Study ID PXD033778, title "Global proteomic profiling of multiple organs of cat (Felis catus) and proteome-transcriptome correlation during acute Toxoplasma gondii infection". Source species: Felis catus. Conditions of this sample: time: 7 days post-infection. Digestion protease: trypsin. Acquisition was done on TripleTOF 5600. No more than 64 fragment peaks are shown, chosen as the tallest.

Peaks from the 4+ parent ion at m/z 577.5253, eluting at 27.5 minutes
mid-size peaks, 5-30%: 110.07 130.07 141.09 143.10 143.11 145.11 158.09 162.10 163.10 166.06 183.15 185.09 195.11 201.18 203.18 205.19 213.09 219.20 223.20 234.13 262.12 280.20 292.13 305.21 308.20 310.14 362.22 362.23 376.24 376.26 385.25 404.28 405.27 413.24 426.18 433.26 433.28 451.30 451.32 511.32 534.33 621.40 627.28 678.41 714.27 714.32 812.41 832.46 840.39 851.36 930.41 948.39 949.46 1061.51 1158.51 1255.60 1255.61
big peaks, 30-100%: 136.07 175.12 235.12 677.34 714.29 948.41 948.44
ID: [iTRAQ8plex]-GAEDYPDPPIPHSYSSDR
Confidence in the match: 0.99
Molecular formula: C94[13C]7H147N26[15N]O35
Explained intensity: 43%
Cleavages seen: 10 of 17
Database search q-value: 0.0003
Protein: Sorbin and SH3 domain containing 2 (SORBS2, A0ABI7X4B2)
Stretches of unproven order: A2-D4, P6-D7, Y14-D17
Peak labels: 110.07: immonium H; 136.07: immonium Y; 158.09: y(1)-NH3; 175.12: y(1); 305.21: cleaved tag; 308.20: internal-PPI; 310.14: internal-PDP; 362.23: b(1); 405.27: a(2); 426.18: y(7)++; 534.33: a(3); 627.28: y(5); 677.34: b(4); 714.29: y(6); 812.41: a(5); 840.39: b(5); 851.36: y(7); 930.41: y(8)-H2O; 948.41: y(8); 1061.51: y(9); 1255.61: y(11)